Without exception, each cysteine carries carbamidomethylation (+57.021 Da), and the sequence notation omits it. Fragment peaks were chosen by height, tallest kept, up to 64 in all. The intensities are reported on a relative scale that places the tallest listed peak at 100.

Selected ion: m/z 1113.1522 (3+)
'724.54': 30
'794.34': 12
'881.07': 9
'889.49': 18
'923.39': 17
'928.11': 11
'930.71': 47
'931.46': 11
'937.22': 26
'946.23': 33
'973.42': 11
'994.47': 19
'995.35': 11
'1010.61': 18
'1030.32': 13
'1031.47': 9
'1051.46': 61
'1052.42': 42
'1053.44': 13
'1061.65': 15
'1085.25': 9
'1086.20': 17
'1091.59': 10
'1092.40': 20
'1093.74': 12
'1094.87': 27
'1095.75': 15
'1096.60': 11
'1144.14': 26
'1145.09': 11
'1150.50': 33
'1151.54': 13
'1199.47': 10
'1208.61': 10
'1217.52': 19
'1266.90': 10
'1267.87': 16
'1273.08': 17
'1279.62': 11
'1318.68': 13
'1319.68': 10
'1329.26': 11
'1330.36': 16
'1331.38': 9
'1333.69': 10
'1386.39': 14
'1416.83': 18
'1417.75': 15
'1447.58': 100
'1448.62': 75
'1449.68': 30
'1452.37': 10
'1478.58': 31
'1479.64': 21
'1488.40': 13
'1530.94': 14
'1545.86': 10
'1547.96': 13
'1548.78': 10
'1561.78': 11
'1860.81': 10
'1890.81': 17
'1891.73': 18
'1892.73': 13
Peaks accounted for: 1447.58: y13 | 1448.62: y13 isotope | 1051.46: y9 | 930.71: y17^2 | 1052.42: y9 isotope | 1150.50: y10 | 946.23: b18^2 | 1478.58: b14 | 724.54: y13^2 | 1144.14: b22^2 | 1479.64: b14 isotope | 994.47: y8 or b19^2 | 1217.52: b12 | 889.49: b17^2 | 1010.61: y18^2 | 1891.73: b18 isotope | 1416.83: y26^2 | 923.39: y7 | 1890.81: b18 | 1530.94: b29^2 | 1386.39: b27^2 | 1151.54: y10 isotope | 1318.68: b13 | 794.34: y6 | 1329.26: b26^2 | 1279.62: y11 | 1452.37: y27^2 | 1319.68: b13 isotope
Best hit: M(+15.99)TDAAGNKPESVTCPSDLPAEVGAELNCEMK - 0.90
Elemental formula: C135H221N37O53S4
Precursor error: -8.1 ppm
Matched intensity: 61%
Cleavages seen: 15 of 30
Neutral mass: 3336.435 Da

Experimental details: The origin of the sample is Mycobacterium tuberculosis variant bovis BCG. The sample: strain: BCG; material: membrane vesicles; extract: SDS-PAGE in-gel tryptic digest. Proteins were subjected to digestion with trypsin. For these measurements the instrument was LTQ Orbitrap Velos Pro. Expect fragment mass errors of up to 0.5 m/z.